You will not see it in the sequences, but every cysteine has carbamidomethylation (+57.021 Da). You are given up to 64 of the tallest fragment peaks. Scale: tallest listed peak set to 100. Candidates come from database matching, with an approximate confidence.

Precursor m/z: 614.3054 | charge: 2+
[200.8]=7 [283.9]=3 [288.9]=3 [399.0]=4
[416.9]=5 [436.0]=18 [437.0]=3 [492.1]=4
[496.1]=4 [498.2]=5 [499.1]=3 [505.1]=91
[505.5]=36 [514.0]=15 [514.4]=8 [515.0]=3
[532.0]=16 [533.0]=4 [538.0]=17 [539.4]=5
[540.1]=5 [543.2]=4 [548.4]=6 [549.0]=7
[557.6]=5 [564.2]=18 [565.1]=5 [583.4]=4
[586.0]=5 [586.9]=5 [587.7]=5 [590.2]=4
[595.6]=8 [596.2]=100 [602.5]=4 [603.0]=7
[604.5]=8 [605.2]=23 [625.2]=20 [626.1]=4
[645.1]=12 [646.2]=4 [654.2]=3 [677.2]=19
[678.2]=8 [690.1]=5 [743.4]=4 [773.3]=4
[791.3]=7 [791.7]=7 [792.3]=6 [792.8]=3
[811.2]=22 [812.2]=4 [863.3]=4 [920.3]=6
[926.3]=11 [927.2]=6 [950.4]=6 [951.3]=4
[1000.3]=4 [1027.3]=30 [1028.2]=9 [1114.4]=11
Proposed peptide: ISTDWSPFFK
Match confidence: near certain, 99%
Mods: none | Peptide ends: one end was not made by the enzyme
Fragment annotation: y4 at 538.0 | y5 +S at 625.2 | y6 +W at 811.2 | y7 +D at 926.3 | y8 +T at 1027.3 | y8²⁺ at 514.0 | y9 +S at 1114.4 | y9²⁺ at 557.6 | b2 +IS at 200.8 | b4 +TD at 416.9 | b5 +W at 603.0 | b6 +S at 690.1 | y8-H2O²⁺ at 505.1 | b3-H2O at 283.9 | b4-H2O at 399.0 | p-H2O²⁺ at 605.2 | y5+i at 626.1 | y6+i at 812.2 | y7+i at 927.2 | y8+i at 1028.2

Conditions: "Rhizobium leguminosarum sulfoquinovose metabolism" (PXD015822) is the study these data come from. This sample is of Rhizobium cf. leguminosarum origin. Sample details: material: whole cell lysate; treatment: sulfoquinovose. Enzyme: trypsin. Fragmentation was carried out by CID, with LTQ Orbitrap Elite as the instrument. Expect fragment mass errors of up to 0.5 m/z.